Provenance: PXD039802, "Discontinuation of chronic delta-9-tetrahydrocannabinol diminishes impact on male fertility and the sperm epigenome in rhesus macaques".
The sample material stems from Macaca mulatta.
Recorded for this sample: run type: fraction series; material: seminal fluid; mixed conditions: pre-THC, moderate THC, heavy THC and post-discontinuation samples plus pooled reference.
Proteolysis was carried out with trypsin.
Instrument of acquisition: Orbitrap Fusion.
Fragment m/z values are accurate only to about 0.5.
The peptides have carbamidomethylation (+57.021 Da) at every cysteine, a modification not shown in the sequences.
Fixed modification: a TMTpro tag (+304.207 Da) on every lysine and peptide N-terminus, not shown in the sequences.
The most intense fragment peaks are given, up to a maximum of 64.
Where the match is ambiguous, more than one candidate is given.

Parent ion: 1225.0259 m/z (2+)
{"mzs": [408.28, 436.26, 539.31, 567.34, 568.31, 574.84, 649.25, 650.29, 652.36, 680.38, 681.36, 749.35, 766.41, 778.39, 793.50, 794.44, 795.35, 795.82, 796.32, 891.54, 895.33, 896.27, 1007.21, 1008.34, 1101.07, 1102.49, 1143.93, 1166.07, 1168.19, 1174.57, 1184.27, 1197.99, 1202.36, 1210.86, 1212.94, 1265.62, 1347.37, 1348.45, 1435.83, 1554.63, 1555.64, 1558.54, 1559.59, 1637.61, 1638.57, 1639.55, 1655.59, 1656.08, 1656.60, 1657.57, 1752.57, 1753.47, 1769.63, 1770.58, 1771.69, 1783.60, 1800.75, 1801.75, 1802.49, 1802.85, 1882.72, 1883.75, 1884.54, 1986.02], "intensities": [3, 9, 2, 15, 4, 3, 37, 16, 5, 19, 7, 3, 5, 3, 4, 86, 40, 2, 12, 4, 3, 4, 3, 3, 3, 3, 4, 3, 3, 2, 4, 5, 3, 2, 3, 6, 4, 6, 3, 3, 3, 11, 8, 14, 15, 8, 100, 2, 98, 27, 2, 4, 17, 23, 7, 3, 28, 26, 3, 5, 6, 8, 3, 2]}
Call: MMLNPPNYCEMDGQCER
Estimated probability: 99%
Not ruled out: none found
Modified residues: only the fixed ones
Chemical formula: C93[13C]7H158N26[15N]2O33S5
Theoretical neutral mass: 2448.0325 Da
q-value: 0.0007
Measured neutral mass: 2448.037 Da
Specificity: one end was not made by the enzyme
Order not shown by the fragments: P6-N7, C9-E10, M11-D12, G13-R17
Matched peaks: 1655.59 = y13 | 794.44 = b4 | 795.35 = b4 M+1 | 649.25 = y5 | 1800.75 = b12 | 1801.75 = b12 M+1 | 680.38 = b3 | 1769.63 = y14 | 650.29 = y5 M+1 | 1638.57 = y13-NH3 | 567.34 = b2 | 1637.61 = y13-H2O | 1558.54 = y12 | 436.26 = b1 | 1639.55 = y13-NH3 M+1 | 1883.75 = y15 M+1 | 1559.59 = y12 M+1 | 681.36 = b3 M+1 | 1882.72 = y15 | 1265.62 = b8 | 766.41 = a4 | 652.36 = a3 | 568.31 = b2 M+1 | 1347.37 = y10 | 1184.27 = y9 | 891.54 = b5 | 1102.49 = b7 | 895.33 = y7 | 408.28 = a1 | 1554.63 = b10 | 1555.64 = b10 M+1 | 539.31 = a2 | 1752.57 = y14-NH3